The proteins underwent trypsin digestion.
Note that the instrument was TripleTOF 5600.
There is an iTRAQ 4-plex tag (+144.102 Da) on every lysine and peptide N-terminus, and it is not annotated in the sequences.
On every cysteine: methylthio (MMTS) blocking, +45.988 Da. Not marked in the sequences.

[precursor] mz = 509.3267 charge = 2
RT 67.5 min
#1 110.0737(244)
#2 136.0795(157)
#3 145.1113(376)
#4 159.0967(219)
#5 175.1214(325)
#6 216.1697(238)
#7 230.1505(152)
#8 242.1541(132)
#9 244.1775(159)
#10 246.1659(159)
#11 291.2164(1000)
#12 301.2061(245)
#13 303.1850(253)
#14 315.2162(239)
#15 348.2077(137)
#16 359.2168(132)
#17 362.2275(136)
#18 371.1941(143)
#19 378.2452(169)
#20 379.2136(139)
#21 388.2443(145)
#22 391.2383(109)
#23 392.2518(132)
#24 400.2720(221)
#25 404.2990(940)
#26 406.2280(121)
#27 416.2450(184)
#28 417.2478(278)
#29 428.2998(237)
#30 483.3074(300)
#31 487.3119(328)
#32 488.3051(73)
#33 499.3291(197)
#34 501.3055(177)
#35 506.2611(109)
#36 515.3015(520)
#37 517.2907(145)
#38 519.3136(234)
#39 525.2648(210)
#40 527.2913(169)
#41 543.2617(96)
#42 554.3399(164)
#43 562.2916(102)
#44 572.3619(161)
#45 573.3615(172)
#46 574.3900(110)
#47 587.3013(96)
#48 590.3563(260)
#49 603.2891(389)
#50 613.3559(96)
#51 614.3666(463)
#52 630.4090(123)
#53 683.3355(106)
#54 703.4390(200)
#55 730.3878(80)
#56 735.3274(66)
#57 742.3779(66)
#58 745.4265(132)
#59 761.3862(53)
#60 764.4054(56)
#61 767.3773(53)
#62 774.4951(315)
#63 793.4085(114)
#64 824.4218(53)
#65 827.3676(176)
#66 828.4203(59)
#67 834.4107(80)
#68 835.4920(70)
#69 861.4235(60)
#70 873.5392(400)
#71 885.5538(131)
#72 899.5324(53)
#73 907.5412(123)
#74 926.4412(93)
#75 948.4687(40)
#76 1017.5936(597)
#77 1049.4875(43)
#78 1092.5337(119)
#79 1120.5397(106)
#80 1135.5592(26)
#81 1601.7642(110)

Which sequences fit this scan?
VALADIK
Confidence in the match: almost certain

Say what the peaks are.
ion	m/z
whole tag	145.1113
b1	244.1775
y1	291.2164
b2	315.2162
int. ALAD	371.1941
y2	404.2990
b3	428.2998
b4	499.3291
y3-H2O	501.3055
y4-H2O	572.3619
y4	590.3563
b5	614.3666
y5	703.4390
y6	774.4951